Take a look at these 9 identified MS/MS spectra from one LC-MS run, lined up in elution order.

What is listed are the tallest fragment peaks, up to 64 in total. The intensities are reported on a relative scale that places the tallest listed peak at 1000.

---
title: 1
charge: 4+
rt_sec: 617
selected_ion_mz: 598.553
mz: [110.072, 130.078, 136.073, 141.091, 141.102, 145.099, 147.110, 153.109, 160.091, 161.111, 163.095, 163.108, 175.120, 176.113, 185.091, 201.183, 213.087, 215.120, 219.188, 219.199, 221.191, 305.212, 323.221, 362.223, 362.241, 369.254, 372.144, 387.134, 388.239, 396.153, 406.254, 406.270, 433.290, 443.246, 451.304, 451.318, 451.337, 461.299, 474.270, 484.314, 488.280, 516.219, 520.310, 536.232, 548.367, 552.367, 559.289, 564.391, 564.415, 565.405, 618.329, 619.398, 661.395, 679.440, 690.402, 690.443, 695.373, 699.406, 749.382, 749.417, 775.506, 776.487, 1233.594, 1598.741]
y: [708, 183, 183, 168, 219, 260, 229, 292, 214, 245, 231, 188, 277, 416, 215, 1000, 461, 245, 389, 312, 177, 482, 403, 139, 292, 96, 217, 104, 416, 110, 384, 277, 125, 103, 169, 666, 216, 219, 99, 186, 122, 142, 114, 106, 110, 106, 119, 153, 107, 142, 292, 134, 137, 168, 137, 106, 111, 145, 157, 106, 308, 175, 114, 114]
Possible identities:
1. [+304.2054]-TPDMSAMHHDTSPDLK[+304.2054] [90%]
Formula: C87[13C]14H163N27[15N]2O33S2
Order not fixed by the main ion series: P2-D3, S5-S12, D14-L15
Ions assigned: {"110.072": "imm. H", "305.212": "whole tag", "406.254": "b1", "451.318": "y1", "474.270": "y6-NH3 2+", "618.329": "b3", "679.440": "y3", "749.382": "b4", "776.487": "y4"}

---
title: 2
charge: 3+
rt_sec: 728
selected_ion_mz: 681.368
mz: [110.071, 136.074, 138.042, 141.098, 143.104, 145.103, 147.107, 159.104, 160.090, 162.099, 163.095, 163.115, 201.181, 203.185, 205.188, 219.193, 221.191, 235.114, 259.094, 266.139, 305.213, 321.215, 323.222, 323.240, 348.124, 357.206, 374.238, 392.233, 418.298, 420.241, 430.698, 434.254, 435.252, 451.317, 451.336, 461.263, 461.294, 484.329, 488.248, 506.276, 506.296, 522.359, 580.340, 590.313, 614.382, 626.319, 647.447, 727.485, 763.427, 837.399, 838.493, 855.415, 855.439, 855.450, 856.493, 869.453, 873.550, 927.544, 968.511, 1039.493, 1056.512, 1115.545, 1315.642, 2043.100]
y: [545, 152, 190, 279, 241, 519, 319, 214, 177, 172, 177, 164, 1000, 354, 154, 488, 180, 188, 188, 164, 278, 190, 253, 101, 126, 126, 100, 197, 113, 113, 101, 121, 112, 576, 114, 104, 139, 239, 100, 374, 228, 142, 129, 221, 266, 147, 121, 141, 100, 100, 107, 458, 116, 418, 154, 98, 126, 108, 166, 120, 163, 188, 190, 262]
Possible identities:
1. [+304.2054]-SNPHDIM[+15.9949]AEIYK[+304.2054] [99%]
Formula: C76[13C]14H144N22[15N]2O27S
Order not fixed by the main ion series: S1-N2, P3-D5, A8-E9
Ions assigned: {"110.071": "imm. H", "136.074": "imm. Y", "305.213": "whole tag", "348.124": "int. M[+15.9949]AE", "420.241": "y4-NH3 2+", "451.317": "y1", "506.296": "b2", "614.382": "y2", "838.493": "y4-H2O", "855.415": "b5", "927.544": "y5", "968.511": "b6", "1115.545": "b7", "1315.642": "b9"}

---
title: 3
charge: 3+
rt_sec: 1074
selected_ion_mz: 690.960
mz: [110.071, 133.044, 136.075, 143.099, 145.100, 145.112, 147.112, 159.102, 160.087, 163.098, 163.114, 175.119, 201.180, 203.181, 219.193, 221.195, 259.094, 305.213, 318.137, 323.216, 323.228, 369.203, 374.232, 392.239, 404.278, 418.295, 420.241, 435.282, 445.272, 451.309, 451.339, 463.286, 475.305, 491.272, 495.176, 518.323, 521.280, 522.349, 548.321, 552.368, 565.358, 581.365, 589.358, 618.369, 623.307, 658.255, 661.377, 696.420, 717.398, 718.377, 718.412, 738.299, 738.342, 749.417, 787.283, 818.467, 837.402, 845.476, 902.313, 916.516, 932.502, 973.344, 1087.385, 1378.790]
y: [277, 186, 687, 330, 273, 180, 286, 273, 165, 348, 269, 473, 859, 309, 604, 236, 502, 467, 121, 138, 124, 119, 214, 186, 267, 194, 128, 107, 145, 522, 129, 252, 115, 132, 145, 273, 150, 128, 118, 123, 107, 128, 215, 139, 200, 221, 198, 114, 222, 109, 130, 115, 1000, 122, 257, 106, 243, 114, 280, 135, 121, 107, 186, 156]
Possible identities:
1. [+304.2054]-SAC[+57.0215]DVFNADEYC[+57.0215]C[+57.0215]R [99%]
Formula: C77[13C]7H127N24[15N]O30S3
Source protein: Thaumatin-like protein (Ahy_A04g020058, A0A445DH12)
Order not fixed by the main ion series: none
Ions assigned: {"133.044": "imm. C(cam)", "136.075": "imm. Y", "175.119": "y1", "305.213": "whole tag", "392.239": "b1", "435.282": "a2", "445.272": "b2-H2O", "463.286": "b2", "495.176": "y3", "623.307": "b3", "658.255": "y4", "738.342": "b4", "787.283": "y5", "837.402": "b5", "902.313": "y6", "973.344": "y7", "1087.385": "y8"}

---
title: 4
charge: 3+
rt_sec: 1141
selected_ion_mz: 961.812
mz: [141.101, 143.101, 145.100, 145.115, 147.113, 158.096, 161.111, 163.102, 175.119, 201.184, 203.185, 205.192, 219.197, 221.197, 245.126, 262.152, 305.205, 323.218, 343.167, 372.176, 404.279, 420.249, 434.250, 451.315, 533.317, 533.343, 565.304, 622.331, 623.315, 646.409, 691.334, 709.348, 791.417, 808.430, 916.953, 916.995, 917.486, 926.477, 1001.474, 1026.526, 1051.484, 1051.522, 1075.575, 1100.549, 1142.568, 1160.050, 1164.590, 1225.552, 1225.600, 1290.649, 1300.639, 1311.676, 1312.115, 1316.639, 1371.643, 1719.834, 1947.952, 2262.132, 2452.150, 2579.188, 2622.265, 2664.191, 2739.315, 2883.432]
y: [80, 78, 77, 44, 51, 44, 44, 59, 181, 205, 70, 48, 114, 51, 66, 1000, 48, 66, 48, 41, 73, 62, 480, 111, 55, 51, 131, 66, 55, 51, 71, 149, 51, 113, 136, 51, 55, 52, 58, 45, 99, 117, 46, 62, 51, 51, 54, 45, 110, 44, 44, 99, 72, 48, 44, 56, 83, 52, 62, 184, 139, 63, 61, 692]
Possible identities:
1. [+304.2054]-EMGSVQDLGTASASQVNREEIDSR [90%]
Formula: C109[13C]7H195N36[15N]O46S
Source protein: RRM domain-containing protein (Ahy_B10g101233, A0A444WYX1)
Order not fixed by the main ion series: G9-S14, Q15-D22
Ions assigned: {"158.096": "y1-NH3", "175.119": "y1", "245.126": "y2-NH3", "262.152": "y2", "372.176": "int. EEI", "434.250": "b1", "565.304": "b2", "623.315": "y10 2+", "691.334": "b4-H2O", "709.348": "b4", "808.430": "b5", "916.953": "y17 2+", "1001.474": "y8-NH3", "1051.522": "b7", "1100.549": "y9-NH3", "1160.050": "y22 2+", "1164.590": "b8", "1225.600": "y23 2+", "1719.834": "y16", "1947.952": "y18", "2262.132": "y21", "2622.265": "b22", "2883.432": "parent"}

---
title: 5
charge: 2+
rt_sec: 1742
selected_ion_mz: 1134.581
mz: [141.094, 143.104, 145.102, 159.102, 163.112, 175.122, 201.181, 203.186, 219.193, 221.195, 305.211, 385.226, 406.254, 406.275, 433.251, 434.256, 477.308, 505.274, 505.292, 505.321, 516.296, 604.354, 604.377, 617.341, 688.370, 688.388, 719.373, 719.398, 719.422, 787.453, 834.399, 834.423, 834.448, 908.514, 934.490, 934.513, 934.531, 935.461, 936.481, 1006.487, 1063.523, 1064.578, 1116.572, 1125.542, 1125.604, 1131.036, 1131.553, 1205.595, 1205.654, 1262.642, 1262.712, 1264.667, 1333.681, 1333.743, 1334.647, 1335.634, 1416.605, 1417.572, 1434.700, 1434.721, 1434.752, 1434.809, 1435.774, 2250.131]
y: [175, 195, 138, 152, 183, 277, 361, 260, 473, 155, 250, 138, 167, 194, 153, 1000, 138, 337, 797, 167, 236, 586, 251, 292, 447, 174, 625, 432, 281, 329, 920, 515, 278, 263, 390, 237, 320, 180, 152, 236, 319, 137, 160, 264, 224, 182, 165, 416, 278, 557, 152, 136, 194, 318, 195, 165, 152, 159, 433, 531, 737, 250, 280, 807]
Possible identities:
1. [+304.2054]-EAVDDTAGAAEFVATNNLR [99%]
Formula: C89[13C]7H154N27[15N]O35
Source protein: Arogenate dehydratase (Ahy_B03g068622, A0A445AAH7)
Order not fixed by the main ion series: N16-L18
Ions assigned: {"175.122": "y1", "305.211": "whole tag", "385.226": "y3-NH3", "406.254": "a1", "434.256": "b1", "505.292": "b2", "516.296": "y4", "604.354": "b3", "617.341": "y5", "688.370": "y6", "719.398": "b4", "787.453": "y7", "834.423": "b5", "934.513": "y8", "935.461": "b6", "1006.487": "b7", "1063.523": "b8", "1116.572": "y10-H2O", "1205.595": "b10", "1262.642": "y12", "1333.681": "y13", "1334.647": "b11", "1434.721": "y14"}

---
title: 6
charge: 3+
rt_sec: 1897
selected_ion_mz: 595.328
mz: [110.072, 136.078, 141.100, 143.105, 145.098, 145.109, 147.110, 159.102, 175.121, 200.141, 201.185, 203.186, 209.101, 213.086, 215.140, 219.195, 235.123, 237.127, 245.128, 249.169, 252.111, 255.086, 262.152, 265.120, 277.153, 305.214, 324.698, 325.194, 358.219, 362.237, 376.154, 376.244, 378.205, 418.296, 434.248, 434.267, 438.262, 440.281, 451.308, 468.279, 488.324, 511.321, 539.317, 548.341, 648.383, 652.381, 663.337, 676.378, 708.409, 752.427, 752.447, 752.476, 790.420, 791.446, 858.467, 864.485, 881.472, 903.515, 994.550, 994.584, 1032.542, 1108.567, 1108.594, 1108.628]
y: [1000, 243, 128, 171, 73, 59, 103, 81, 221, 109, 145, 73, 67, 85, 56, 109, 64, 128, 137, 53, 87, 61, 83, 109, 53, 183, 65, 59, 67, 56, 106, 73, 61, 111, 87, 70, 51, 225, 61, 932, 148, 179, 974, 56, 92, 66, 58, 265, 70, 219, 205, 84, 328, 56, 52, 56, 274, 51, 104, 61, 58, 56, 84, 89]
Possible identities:
1. [+304.2054]-YAHNLETYLLSR [99%]
Formula: C74[13C]7H126N21[15N]O23
Order not fixed by the main ion series: T7-Y8
Ions assigned: {"110.072": "imm. H", "136.078": "imm. Y", "175.121": "y1", "237.127": "int. TY-CO", "245.128": "y2-NH3", "252.111": "int. HN", "262.152": "y2", "265.120": "int. TY", "305.214": "whole tag", "378.205": "int. TYL", "440.281": "a1", "468.279": "b1", "488.324": "y4", "511.321": "a2", "539.317": "b2", "648.383": "a3", "676.378": "b3", "752.427": "y6", "790.420": "b4", "881.472": "y7", "903.515": "b5", "994.550": "y8", "1032.542": "b6", "1108.594": "y9"}

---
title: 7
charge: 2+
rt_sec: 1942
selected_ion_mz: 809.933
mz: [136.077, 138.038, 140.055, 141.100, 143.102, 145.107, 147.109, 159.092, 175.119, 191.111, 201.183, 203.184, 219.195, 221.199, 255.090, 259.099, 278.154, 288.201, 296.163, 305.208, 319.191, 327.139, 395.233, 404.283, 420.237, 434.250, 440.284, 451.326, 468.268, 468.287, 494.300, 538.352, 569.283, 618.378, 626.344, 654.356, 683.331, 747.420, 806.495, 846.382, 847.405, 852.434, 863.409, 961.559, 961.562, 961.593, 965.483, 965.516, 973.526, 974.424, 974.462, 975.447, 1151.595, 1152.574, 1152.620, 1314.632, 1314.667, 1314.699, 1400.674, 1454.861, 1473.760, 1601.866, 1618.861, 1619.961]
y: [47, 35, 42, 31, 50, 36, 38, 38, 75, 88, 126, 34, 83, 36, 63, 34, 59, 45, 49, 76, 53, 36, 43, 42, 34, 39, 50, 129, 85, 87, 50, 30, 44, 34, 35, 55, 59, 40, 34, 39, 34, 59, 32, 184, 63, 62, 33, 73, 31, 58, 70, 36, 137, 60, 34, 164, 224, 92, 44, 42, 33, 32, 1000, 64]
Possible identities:
1. [+304.2054]-YWIANSYLER [90%]
Formula: C69[13C]7H111N18[15N]O20
Order not fixed by the main ion series: A4-E9
Ions assigned: {"136.077": "imm. Y", "159.092": "imm. W", "175.119": "y1", "440.284": "a1", "468.268": "b1", "654.356": "b2", "852.434": "y7", "965.516": "y8", "1151.595": "y9", "1618.861": "parent"}

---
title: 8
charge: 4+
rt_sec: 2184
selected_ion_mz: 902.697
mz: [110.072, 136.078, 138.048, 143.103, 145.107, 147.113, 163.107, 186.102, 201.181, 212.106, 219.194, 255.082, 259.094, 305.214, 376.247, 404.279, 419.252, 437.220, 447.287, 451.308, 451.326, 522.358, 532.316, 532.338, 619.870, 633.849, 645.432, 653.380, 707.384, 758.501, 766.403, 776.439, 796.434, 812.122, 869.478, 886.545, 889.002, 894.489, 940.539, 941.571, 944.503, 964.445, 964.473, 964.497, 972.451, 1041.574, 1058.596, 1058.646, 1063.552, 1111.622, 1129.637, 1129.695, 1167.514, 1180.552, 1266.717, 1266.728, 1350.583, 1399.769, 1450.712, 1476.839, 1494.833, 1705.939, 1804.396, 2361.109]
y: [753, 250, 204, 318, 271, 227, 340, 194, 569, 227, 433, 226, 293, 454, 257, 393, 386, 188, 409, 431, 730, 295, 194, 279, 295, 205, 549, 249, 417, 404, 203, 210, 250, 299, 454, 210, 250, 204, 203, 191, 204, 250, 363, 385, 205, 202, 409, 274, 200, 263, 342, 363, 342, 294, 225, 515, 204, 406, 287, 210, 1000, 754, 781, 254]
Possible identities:
1. [+304.2054]-AAMEGAEVGDDVLEHDPTAFHLESEMAK[+304.2054] [90%]
Formula: C141[13C]14H243N39[15N]2O53S2
Order not fixed by the main ion series: M3-E4, G5-E7, G9-D16, P17-F20, H21-E23, S24-M26
Ions assigned: {"110.072": "imm. H", "305.214": "whole tag", "376.247": "b1", "447.287": "b2", "451.326": "y1", "522.358": "y2", "707.384": "b4", "869.478": "y5", "964.473": "b7", "972.451": "b16 2+", "1063.552": "b8", "1180.552": "b20 2+", "1804.396": "parent 2+"}

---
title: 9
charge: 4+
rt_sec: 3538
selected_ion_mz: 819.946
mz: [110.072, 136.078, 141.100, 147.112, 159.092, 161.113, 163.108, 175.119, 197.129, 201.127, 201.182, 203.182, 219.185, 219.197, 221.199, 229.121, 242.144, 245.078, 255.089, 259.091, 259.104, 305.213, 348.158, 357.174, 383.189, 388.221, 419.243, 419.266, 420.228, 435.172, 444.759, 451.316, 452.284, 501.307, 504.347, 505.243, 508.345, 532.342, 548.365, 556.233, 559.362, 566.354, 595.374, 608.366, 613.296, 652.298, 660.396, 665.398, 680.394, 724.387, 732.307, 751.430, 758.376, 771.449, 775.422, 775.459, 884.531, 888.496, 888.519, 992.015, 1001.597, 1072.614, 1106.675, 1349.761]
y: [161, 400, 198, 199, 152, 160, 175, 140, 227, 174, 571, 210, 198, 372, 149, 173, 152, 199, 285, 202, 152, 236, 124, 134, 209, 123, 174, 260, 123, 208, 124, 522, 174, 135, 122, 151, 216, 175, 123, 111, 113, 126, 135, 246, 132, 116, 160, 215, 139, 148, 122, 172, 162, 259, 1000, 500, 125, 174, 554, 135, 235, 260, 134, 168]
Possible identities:
1. [+304.2054]-FVGYLEEEAVISYTQHLDAIVSGK[+304.2054] [90%]
Formula: C136[13C]14H234N34[15N]2O45
Order not fixed by the main ion series: V2-G3, E6-H16, L17-V21
Ions assigned: {"110.072": "imm. H", "136.078": "imm. Y", "305.213": "whole tag", "451.316": "y1", "452.284": "b1", "508.345": "y2", "595.374": "y3", "608.366": "b3", "771.449": "b4", "884.531": "b5", "1106.675": "y8"}

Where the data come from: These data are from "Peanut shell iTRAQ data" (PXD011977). Material from Arachis hypogaea was analysed. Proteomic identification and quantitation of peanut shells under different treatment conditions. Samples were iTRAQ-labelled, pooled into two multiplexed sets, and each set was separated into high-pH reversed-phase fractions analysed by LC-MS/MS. Experimental condition: run type: fraction series; material: shell; extract: high-pH reversed-phase peptide fraction; itraq channels: mixed treatment conditions. The proteins underwent trypsin digestion. Spectra from TripleTOF 5600.